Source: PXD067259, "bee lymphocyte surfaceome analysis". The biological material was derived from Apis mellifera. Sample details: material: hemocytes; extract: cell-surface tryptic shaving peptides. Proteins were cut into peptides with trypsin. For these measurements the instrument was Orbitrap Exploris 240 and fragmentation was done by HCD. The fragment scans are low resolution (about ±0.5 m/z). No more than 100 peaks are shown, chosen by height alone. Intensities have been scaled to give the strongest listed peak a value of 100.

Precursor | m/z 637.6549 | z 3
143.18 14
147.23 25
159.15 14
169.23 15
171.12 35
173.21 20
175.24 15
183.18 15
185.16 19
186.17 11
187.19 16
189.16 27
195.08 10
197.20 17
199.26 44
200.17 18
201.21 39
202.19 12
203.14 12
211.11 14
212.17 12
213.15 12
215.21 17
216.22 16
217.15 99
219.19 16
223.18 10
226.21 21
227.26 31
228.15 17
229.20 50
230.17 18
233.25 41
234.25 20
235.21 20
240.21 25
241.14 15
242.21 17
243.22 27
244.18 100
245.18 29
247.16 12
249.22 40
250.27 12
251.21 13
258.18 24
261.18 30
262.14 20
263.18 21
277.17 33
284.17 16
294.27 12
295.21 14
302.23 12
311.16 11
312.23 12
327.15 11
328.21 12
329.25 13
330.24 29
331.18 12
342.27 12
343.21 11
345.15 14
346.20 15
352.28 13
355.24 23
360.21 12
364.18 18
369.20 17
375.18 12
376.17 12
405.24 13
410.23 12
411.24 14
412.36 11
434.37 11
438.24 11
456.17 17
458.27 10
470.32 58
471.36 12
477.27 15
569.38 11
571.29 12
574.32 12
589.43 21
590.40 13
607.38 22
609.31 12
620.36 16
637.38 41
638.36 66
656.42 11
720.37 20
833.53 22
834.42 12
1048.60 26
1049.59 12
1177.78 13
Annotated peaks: 147.23 (y1 +K), 244.18 (y2 +P), 470.32 (y4 +PE), 607.38 (y5 +H), 720.37 (y6 +I), 833.53 (y7 +L), 1048.60 (y9 +SQ), 217.15 (b2 +TD), 330.24 (b3 +I), 477.27 (b4 +F), 226.21 (y2-18), 355.24 (y3-18), 312.23 (b3-18), 189.16 (a2), 302.23 (a3), 589.43 (y10^2+ or y5-18), 471.36 (y4 13C), 1049.59 (y9 13C)
Proposed sequence: TDIFEQESQLIHPEPK
Probability correct: 0.99
Elemental formula: C85H131N21O29; Bonds covered: 10 of 15; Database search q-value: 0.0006; Species: Apis mellifera; Termini: one end was not made by the enzyme